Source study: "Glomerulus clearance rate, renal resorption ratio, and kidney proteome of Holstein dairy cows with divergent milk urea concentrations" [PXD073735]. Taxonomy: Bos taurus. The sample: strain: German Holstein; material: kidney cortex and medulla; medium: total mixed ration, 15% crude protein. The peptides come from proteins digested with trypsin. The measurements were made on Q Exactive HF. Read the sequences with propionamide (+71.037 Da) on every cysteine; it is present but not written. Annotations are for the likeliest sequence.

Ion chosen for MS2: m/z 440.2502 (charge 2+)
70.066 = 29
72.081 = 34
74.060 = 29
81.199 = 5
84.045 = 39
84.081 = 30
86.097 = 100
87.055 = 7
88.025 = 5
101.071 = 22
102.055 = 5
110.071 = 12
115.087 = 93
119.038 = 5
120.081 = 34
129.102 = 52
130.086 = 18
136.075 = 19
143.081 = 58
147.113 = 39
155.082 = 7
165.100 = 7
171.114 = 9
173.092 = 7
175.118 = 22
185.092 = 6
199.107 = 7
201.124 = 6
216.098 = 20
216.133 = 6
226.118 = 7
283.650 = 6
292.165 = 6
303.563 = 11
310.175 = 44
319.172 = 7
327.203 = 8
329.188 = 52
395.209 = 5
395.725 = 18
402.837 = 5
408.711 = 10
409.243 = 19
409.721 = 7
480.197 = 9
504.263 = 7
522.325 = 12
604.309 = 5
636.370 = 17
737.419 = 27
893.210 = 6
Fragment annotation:
147.113: y1 +K
310.175: y2 +Y
409.243: y3 +V
522.325: y4 +I
636.370: y5 +N
737.419: y6 +T
143.081: b2 +AA
129.102: y1-H2O
130.086: y1-NH3
292.165: y2-H2O
395.725: y7-H2O++
226.118: b3-H2O
115.087: a2
216.133: a3
155.082: internal-AT-H2O
173.092: internal-AT
216.098: internal-TN
327.203: internal-NIV
72.081: Imm-V
74.060: Imm-T
84.081: Imm-K-NH3
86.097: Imm-L/I
87.055: Imm-N
136.075: Imm-Y
Best hit: AATNIVYK (secure)
Mods: none; Molecular formula: C40H66N10O12; Calculated mass: 878.4862 Da; Share of listed intensity explained: 66%; Backbone bonds with an ion: 6 of 7; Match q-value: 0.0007; Precursor neutral mass: 878.486 Da